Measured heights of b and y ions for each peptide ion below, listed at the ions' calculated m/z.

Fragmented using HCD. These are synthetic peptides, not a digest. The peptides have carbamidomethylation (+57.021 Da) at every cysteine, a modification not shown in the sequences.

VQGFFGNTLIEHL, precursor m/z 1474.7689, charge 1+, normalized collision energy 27
269.16 44 y(2)
511.29 35 y(4)
624.37 33 y(5)
725.42 29 y(6)
896.48 43 y(8)
964.49 39 b(9)
1043.55 36 y(9)
1077.57 45 b(10)
1206.62 38 b(11)
1247.64 50 y(11)
1343.67 100 b(12)

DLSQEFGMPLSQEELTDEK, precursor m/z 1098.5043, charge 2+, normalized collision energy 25
229.12 7 b(2)
276.16 3 y(2)
391.18 5 y(3)
444.21 4 b(4)
492.23 9 y(4)
573.25 15 b(5)
605.31 6 y(5)
644.82 1 y(11)(2+)
720.32 8 b(6)
734.36 4 y(6)
777.34 11 b(7)
863.40 6 y(7)
908.38 21 b(8)
940.93 1 y(16)(2+)
984.45 3 y(17)(2+)
991.46 5 y(8)
1078.49 15 y(9)
1118.52 3 b(10)
1191.57 2 y(10)
1288.63 100 y(11)
1419.67 9 y(12)
1476.69 30 y(13)
1623.76 15 y(14)
1752.80 5 y(15)

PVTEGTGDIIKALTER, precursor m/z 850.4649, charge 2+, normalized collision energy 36
175.12 43 y(1)
197.13 85 b(2)
298.18 43 b(3)
304.16 4 y(2)
405.21 23 y(3)
427.22 21 b(4)
484.24 5 b(5)
518.29 27 y(4)
558.32 4 y(10)(2+)
589.33 56 y(5)
608.85 5 y(11)(2+)
637.36 30 y(12)(2+)
701.88 16 y(13)(2+)
717.43 68 y(6)
752.40 56 y(14)(2+)
757.34 20 b(8)
801.94 12 y(15)(2+)
830.51 70 y(7)
870.42 4 b(9)
943.59 69 y(8)
1058.62 24 y(9)
1115.64 74 y(10)
1216.69 39 y(11)
1273.71 100 y(12)
1402.75 40 y(13)
1503.80 60 y(14)

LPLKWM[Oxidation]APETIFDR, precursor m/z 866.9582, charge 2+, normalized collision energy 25
175.12 50 y(1)
211.14 29 b(2)
324.23 29 b(3)
437.21 15 y(3)
452.32 85 b(4)
638.40 36 b(5)
641.30 7 y(10)(2+)
651.35 13 y(5)
705.35 74 y(11)(2+)
761.89 46 y(12)(2+)
785.44 37 b(6)
810.42 87 y(13)(2+)
856.47 50 b(7)
877.44 88 y(7)
948.48 62 y(8)
1082.57 14 b(9)
1095.51 56 y(9)
1281.59 100 y(10)
1296.70 14 b(11)
1522.77 6 y(12)
1558.80 14 b(13)

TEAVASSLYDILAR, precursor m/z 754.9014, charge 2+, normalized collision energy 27
175.12 3 y(1)
231.10 44 b(2)
246.16 7 y(2)
302.13 84 b(3)
359.24 7 y(3)
401.20 23 b(4)
472.24 9 b(5)
472.32 7 y(4)
559.27 3 b(6)
587.35 11 y(5)
604.34 1 y(11)(2+)
639.86 1 y(12)(2+)
750.41 33 y(6)
759.39 1 b(8)
863.50 17 y(7)
950.53 31 y(8)
1037.56 70 y(9)
1108.60 100 y(10)
1207.67 20 y(11)
1278.71 21 y(12)

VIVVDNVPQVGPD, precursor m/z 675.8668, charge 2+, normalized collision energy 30
213.16 27 b(2)
231.10 100 y(2)
288.12 68 y(3)
312.23 18 b(3)
387.19 20 y(4)
411.30 5 b(4)
515.25 2 y(5)
526.32 4 b(5)
612.30 63 y(6)
640.37 24 b(6)
711.37 16 y(7)
739.43 33 b(7)
964.55 4 b(9)
1063.61 3 b(10)
1120.64 2 b(11)

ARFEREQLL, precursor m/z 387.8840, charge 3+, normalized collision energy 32
132.10 24 y(1)
228.15 5 b(2)
330.68 15 b(5)(2+)
375.21 2 b(3)
395.20 53 b(6)(2+)
459.23 100 b(7)(2+)
502.29 54 y(4)
504.26 7 b(4)
515.78 4 b(8)(2+)
789.40 4 b(6)
917.46 3 b(7)

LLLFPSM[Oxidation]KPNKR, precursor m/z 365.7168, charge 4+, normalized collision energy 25
175.12 6 y(1)
227.18 41 b(2)
321.71 3 y(5)(2+)
325.18 30 y(8)(3+)
340.26 12 b(3)
374.20 6 y(9)(3+)
395.22 12 y(6)(2+)
438.74 34 y(7)(2+)
487.27 100 y(8)(2+)
487.33 3 b(4)
514.31 22 y(4)
560.80 25 y(9)(2+)
617.34 3 y(10)(2+)
642.40 6 y(5)
789.44 1 y(6)
876.47 2 y(7)

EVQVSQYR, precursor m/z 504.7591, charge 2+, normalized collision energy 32
175.12 14 y(1)
229.12 7 b(2)
277.14 1 y(4)(2+)
338.18 23 y(2)
357.18 10 b(3)
390.70 1 y(6)(2+)
466.24 15 y(3)
553.27 100 y(4)
652.34 63 y(5)
780.40 56 y(6)

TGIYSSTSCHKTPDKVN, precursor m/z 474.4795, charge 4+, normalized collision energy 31
133.06 25 y(1)
159.08 31 b(2)
232.13 7 y(2)
272.16 21 b(3)
286.66 10 y(5)(2+)
360.22 10 y(3)
366.85 2 y(9)(3+)
395.86 3 y(10)(3+)
429.54 5 y(11)(3+)
435.22 6 b(4)
458.55 7 y(12)(3+)
469.76 10 y(8)(2+)
475.25 26 y(4)
487.56 10 y(13)(3+)
541.92 27 y(14)(3+)
549.77 12 y(9)(2+)
572.30 42 y(5)
593.29 36 y(10)(2+)
643.81 36 y(11)(2+)
673.35 16 y(6)
687.33 71 y(12)(2+)
730.84 100 y(13)(2+)
801.45 10 y(7)
812.38 40 y(14)(2+)
938.51 5 y(8)

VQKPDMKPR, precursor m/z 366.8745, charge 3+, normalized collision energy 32
175.12 19 y(1)
200.64 2 y(3)(2+)
228.13 10 b(2)
266.16 14 y(4)(2+)
272.17 71 y(2)
323.67 2 y(5)(2+)
372.20 32 y(6)(2+)
400.27 19 y(3)
436.24 7 y(7)(2+)
531.31 46 y(4)
568.31 3 b(5)
646.33 18 y(5)
743.39 100 y(6)

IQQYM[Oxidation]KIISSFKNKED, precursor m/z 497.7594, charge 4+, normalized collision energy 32
134.04 60 y(1)
242.15 50 b(2)
263.09 12 y(2)
317.16 12 y(5)(2+)
370.21 24 b(3)
390.70 29 y(6)(2+)
391.18 17 y(3)
434.21 17 y(7)(2+)
477.73 48 y(8)(2+)
505.23 40 y(4)
533.27 21 b(4)
534.27 55 y(9)(2+)
540.28 12 y(13)(3+)
582.96 29 y(14)(3+)
590.81 33 y(10)(2+)
625.65 24 y(15)(3+)
633.32 74 y(5)
654.86 21 y(11)(2+)
780.39 24 y(6)
809.91 19 y(13)(2+)
867.42 38 y(7)
954.45 100 y(8)
1067.54 31 y(9)

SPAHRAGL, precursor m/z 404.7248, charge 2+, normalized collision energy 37
132.10 5 y(1)
185.09 22 b(2)
189.12 2 y(2)
256.13 3 b(3)
277.16 19 y(5)(2+)
312.68 11 y(6)(2+)
361.21 13 y(7)(2+)
416.26 20 y(4)
553.32 70 y(5)
624.36 100 y(6)
721.41 12 y(7)

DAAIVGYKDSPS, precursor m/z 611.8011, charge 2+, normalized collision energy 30
187.07 35 b(2)
203.10 19 y(2)
258.11 100 b(3)
371.19 38 b(4)
426.71 2 y(8)(2+)
470.26 6 b(5)
533.26 10 y(5)
696.32 11 y(6)
753.34 56 y(7)
852.41 70 y(8)
933.47 3 b(9)
965.49 11 y(9)
1020.50 8 b(10)